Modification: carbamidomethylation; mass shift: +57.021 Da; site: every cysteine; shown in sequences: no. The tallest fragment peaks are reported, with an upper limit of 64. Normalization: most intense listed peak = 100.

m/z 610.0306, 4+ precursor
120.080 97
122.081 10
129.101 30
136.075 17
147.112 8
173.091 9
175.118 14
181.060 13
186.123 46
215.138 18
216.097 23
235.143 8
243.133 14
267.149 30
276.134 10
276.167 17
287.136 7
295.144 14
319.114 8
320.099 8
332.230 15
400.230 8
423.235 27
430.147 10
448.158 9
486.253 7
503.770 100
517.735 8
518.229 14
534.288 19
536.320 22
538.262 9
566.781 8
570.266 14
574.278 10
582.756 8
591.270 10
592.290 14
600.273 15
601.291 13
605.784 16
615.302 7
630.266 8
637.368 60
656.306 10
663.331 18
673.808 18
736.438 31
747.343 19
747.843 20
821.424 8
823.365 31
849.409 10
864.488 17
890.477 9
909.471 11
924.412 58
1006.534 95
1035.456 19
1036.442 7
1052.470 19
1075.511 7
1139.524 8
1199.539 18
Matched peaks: 120.08 [imm. F] | 129.10 [y(1)-H2O] | 147.11 [y(1)] | 215.14 [a(2)] | 243.13 [b(2)] | 332.23 [y(3)] | 486.25 [b(4)] | 517.74 [y(9)-H2O^2] | 518.23 [y(9)-NH3^2] | 534.29 [y(5)] | 570.27 [y(14)^3] | 591.27 [y(10)-H2O^2] | 600.27 [y(10)^2] | 605.78 [p-NH3^4] | 615.30 [b(5)] | 663.33 [y(6)] | 673.81 [y(11)^2] | 747.34 [y(12)^2] | 747.84 [y(12)^2+i] | 823.37 [y(7)] | 924.41 [y(8)] | 1035.46 [y(9)-NH3] | 1052.47 [y(9)] | 1199.54 [y(10)]
Sequence: IEKDENSQFFFQTCESDGKK
ID confidence: 99%
Competing matches: none
PTMs: only the fixed ones; Chemical formula: C105H157N27O38S; Theoretical neutral mass: 2436.0904 Da; Mass error: +1.2 ppm; Explained intensity: 41%; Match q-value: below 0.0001

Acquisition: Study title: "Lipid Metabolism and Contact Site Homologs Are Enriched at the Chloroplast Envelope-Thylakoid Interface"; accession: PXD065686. The material is from Lathyrus oleraceus. Sample details: material: chloroplast membrane fraction; extract: sucrose gradient membrane fraction, in-gel tryptic digest. The proteins had been digested by trypsin. The mass spectrometer was Orbitrap Eclipse.